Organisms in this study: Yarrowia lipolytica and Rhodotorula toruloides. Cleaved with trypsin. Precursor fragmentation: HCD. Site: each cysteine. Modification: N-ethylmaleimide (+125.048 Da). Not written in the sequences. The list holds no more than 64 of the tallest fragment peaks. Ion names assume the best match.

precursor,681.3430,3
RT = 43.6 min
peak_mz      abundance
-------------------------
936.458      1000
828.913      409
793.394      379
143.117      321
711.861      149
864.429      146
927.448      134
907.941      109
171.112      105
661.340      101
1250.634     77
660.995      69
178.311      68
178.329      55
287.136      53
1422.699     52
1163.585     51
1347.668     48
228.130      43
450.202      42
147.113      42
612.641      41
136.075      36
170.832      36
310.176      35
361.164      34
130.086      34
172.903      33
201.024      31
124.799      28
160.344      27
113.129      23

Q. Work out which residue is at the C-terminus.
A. Lysine (K)

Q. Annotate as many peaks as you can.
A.
| m/z | ion |
|---|---|
| 147.113 | y1 +K |
| 310.176 | y2 +Y |
| 1163.585 | y10 |
| 1250.634 | y11 +S |
| 661.340 | y12++ +A |
| 1422.699 | y13 +T |
| 711.861 | y13++ |
| 793.394 | y14++ +Y |
| 828.913 | y15++ +A |
| 864.429 | y16++ +A |
| 907.941 | y17++ +S |
| 936.458 | y18++ +G |
| 171.112 | b2 +AV |
| 228.130 | b3 +G |
| 130.086 | y1-NH3 |
| 927.448 | y18-H2O++ |
| 143.117 | a2 |
| 287.136 | int(GSAA) |
| 136.075 | imm. Y |

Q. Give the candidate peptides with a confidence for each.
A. AVGSAAYTASAPIRDTEAYK - very high

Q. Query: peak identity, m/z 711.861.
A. The signal at m/z 711.861 corresponds to y13++, namely the last 13 residues (TASAPIRDTEAYK), charge 2+.

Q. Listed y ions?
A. y1, y2, y10, y11, y12, y13, y14, y15, y16, y17 and y18.